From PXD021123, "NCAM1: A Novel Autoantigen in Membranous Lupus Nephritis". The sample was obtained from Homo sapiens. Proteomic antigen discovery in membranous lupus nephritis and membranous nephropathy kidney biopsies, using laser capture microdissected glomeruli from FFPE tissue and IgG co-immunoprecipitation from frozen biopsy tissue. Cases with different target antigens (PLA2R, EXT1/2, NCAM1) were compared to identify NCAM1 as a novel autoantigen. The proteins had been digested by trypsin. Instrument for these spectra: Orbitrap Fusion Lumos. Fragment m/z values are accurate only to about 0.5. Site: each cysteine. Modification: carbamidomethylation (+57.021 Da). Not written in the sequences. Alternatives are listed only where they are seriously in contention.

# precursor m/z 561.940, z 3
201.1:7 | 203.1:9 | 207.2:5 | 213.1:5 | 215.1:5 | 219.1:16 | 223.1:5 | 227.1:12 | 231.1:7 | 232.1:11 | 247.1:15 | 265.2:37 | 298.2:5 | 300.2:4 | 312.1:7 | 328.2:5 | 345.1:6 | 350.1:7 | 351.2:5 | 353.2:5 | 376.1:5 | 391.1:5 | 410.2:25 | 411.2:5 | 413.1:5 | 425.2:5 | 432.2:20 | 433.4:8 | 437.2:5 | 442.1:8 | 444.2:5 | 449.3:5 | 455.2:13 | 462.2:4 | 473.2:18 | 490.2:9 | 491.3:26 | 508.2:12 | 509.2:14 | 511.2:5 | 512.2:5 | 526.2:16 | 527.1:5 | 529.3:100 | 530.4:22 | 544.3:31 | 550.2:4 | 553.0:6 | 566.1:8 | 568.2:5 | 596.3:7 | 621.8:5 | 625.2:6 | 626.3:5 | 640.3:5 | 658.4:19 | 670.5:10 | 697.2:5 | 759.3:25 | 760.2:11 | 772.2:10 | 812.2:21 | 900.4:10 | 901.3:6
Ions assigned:
215.1	y2-NH3+
219.1	a2+
232.1	y2+
247.1	b2+
265.2	y5++
345.1	y3+
410.2	b3+
411.2	b3+ isotope
432.2	y4+
512.2	y5-NH3+
529.3	y5+
530.4	y5+ isotope
544.3	y10++
596.3	b4+
640.3	y6-H2O+
658.4	y6+
670.5	b11++
697.2	b5+
759.3	y7+
760.2	y7+ isotope
812.2	b6+
Likeliest peptide: M(ox)VYWTDITEPSIGR
Estimated probability: 99%
PTMs: oxidation on M1; Protein match: Nidogen-1 (NID1, P14543); Taxon: Homo sapiens; Measured neutral mass: 1682.798 Da